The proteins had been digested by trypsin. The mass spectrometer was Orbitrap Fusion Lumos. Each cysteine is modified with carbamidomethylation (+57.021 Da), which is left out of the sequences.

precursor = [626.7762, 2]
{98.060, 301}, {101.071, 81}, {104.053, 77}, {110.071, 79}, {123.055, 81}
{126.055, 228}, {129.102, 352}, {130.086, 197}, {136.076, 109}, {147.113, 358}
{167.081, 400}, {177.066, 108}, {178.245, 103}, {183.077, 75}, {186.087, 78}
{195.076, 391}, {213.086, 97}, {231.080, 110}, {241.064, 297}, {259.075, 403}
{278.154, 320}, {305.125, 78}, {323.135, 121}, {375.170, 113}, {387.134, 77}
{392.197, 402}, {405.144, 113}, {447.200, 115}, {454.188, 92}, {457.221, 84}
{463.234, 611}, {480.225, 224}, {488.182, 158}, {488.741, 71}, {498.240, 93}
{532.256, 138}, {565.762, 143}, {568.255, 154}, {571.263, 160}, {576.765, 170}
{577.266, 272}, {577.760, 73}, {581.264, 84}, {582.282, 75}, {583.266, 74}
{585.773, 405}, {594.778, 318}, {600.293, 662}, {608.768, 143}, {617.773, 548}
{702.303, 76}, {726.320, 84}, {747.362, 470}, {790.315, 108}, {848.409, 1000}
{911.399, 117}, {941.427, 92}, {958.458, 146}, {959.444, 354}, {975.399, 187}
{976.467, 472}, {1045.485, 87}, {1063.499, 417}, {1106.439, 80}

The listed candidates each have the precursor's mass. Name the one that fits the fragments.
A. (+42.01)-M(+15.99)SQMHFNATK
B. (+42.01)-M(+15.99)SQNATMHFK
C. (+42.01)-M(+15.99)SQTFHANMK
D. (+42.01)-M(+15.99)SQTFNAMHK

C
A count of matched b and y ions gives 8 for A, 8 for B, 15 for C and 10 for D.

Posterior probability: 90%
Ion assignments: y1 (147.113), y2 (278.154), y3 (392.197), y4 (463.234), y5 (600.293), y6 (747.362), y7 (848.409), y8 (976.467), y8++ (488.741), y9 (1063.499), y9++ (532.256), b3 (405.144), b6 (790.315), b8 (975.399), b9 (1106.439), y1-H2O (129.102), y1-NH3 (130.086), y3-NH3 (375.170), y5-NH3 (583.266), y8-H2O (958.458), y8-NH3 (959.444), y8-NH3++ (480.225), y9-H2O (1045.485), b2-CH4SO (213.086), b2-H2O (259.075), b3-H2O (387.134), b4-H2O (488.182), b6-CH4SO (726.320), b8-CH4SO (911.399), precursor-CH4SO++ (594.778), precursor-H2O++ (617.773), int(AN) (186.087), int(HANM) (454.188), int(TFHA) (457.221), imm Q (101.071), imm M (104.053), imm H (110.071)